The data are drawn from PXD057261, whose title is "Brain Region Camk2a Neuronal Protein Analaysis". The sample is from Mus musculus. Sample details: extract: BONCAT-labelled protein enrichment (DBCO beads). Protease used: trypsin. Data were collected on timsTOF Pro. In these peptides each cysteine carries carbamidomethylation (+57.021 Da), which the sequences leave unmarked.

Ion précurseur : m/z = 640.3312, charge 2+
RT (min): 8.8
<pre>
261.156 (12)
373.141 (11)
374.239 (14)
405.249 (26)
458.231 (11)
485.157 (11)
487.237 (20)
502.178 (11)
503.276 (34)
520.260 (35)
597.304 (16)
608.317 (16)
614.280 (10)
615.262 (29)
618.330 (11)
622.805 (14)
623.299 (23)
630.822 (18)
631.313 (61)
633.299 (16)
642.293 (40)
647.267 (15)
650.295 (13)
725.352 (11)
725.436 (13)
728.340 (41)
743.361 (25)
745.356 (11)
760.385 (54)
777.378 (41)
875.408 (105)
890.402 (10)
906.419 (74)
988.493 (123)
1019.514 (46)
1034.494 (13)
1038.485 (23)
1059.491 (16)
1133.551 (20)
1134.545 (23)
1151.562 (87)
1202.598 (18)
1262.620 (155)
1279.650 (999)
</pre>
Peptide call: KYIDQEELNK
Reliability: 0.99
PTMs: none | Molecular formula: C56H90N14O20 | Monoisotopic mass: 1278.6456 Da | Precursor error: +1.8 ppm | Explained intensity: 71% | Bond coverage: 8 of 9 | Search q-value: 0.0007 | Termini: one end was not made by the enzyme | Residues the ladder does not order: Q5-E6
Fragment annotation: 1279.650: p, 988.493: y8, 875.408: y7, 1151.562: y9, 906.419: b7, 760.385: y6, 1019.514: b8, 777.378: b6, 503.276: y4, 405.249: b3, 743.361: y6-NH3, 1134.545: y9-NH3, 1133.551: b9, 374.239: y3, 261.156: y2, 502.178: int(DQEE)